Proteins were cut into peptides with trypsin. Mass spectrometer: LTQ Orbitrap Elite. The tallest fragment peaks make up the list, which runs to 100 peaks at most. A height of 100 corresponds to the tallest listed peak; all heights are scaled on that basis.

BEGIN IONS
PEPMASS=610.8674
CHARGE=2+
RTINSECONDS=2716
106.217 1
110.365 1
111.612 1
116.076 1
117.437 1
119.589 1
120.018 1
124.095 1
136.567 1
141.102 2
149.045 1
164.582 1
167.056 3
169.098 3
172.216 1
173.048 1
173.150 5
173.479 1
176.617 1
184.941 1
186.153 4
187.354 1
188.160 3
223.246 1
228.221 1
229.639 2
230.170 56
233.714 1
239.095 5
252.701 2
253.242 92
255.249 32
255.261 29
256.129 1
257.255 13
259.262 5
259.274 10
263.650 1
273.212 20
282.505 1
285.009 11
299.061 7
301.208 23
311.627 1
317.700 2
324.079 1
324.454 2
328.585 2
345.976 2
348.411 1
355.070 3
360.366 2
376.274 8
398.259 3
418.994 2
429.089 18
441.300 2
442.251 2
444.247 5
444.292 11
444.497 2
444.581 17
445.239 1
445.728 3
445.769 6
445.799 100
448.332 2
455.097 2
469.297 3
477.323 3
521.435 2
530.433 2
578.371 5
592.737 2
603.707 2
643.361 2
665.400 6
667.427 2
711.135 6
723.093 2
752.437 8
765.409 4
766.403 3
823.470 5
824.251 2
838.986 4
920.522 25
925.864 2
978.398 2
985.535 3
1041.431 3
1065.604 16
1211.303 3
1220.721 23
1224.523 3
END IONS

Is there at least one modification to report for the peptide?
Yes, specifically a TMT 6/10/11-plex tag on the N-terminus and a TMT 6/10/11-plex tag on K8.

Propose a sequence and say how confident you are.
(+229.16)-APASSTTK(+229.16) (near certain)

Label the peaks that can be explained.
{"cleaved tag": 230.170, "a1": 273.212, "b1": 301.208, "y1": 376.274, "b2": 398.259, "a3": 441.300, "b3": 469.297, "y2": 477.323, "y3": 578.371, "b5": 643.361, "y4": 665.400, "y5": 752.437, "y6": 823.470, "y7": 920.522, "precursor": 1220.721}

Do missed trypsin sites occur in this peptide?
Missed cleavages: none.